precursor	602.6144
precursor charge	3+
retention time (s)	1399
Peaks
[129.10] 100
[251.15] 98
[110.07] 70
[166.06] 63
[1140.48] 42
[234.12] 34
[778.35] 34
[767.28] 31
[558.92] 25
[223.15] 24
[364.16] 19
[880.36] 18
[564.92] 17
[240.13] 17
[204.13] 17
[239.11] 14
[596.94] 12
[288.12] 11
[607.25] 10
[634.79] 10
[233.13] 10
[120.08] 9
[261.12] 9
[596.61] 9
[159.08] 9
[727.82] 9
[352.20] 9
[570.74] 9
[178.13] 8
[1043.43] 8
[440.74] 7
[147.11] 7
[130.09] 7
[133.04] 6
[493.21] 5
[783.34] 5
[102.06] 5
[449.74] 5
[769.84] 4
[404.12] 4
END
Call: IHTGEKPYIC[Carbamidomethyl]NEC[Carbamidomethyl]GK (90%) / IHTGEKPYLC[Carbamidomethyl]NEC[Carbamidomethyl]GK (5%)
PTMs: carbamidomethylation on C10 and carbamidomethylation on C13
Elemental formula: C76H120N22O25S2
Theoretical neutral mass: 1804.8236 Da
Precursor mass error: -1.3 ppm
Explained intensity: 79%
Cleavages seen: 13 of 14
Precursor neutral mass: 1804.821 Da
Interpreted peaks (best match): {"y1": 147.11, "y2": 204.13, "y3": 364.16, "y4": 493.21, "y5": 607.25, "y6": 767.28, "y7": 880.36, "y8": 1043.43, "y9": 1140.48, "y9²⁺": 570.74, "y10²⁺": 634.79, "y12²⁺": 727.82, "y13²⁺": 778.35, "y14³⁺": 564.92, "b2": 251.15, "b3": 352.20, "y1-H2O": 129.10, "y1-NH3": 130.09, "y13-NH3²⁺": 769.84, "a2": 223.15, "precursor-H2O³⁺": 596.61, "precursor-NH3³⁺": 596.94, "internal TG": 159.08, "internal PY-CO": 233.13, "internal HT": 239.11, "internal PY": 261.12, "internal TGE": 288.12, "internal C[Carbamidomethyl]NE": 404.12, "imm E": 102.06, "imm H": 110.07, "imm C(cam)": 133.04}

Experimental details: The sample originates from Homo sapiens. Recorded for this sample: method: strong cation exchange fractionation; extract: strong cation exchange peptide fraction; fraction: SCX fraction X. The enzyme used for digestion was trypsin. Fragmentation was done with HCD.